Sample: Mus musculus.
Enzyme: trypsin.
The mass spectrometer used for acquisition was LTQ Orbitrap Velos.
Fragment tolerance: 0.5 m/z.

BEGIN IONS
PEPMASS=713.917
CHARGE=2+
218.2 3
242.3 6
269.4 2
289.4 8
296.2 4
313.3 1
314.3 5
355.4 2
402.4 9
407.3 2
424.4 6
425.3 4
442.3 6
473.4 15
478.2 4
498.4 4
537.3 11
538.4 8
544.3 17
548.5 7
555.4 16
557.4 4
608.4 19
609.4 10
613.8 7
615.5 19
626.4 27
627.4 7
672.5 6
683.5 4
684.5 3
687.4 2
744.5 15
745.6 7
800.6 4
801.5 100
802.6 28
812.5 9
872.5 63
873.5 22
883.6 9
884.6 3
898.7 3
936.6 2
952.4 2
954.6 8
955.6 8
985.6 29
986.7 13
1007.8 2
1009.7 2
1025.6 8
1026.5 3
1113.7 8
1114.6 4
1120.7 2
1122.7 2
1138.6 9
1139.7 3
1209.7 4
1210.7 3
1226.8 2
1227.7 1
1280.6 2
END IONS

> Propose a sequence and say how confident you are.
QLAELAGSRGRLR
ID confidence: 99%

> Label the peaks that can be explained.
* 242.3 = b2+
* 296.2 = b3-NH3+
* 313.3 = b3+
* 424.4 = b4-H2O+
* 442.3 = b4+
* 537.3 = b5-H2O+
* 555.4 = b5+
* 608.4 = b6-H2O+
* 626.4 = b6+
* 627.4 = b6+ M+1
* 683.5 = b7+
* 744.5 = y6+
* 745.6 = y6+ M+1
* 801.5 = y7+
* 802.6 = y7+ M+1
* 872.5 = y8+
* 873.5 = y8+ M+1
* 955.6 = a10+
* 985.6 = y9+
* 986.7 = y9+ M+1
* 1122.7 = b11-NH3+

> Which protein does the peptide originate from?
Mucosa-associated lymphoid tissue lymphoma translocation protein 1 homolog (Malt1, Q2TBA3), residues 62 to 74.

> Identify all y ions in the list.
y6, y7, y8 and y9.

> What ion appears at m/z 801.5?
m/z 801.5 is due to y7+, that is, the last 7 residues (GSRGRLR), charge 1+.

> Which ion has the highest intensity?
The ion y7+ gives the peak at m/z 801.5; it corresponds to the last 7 residues (GSRGRLR), charge 1+.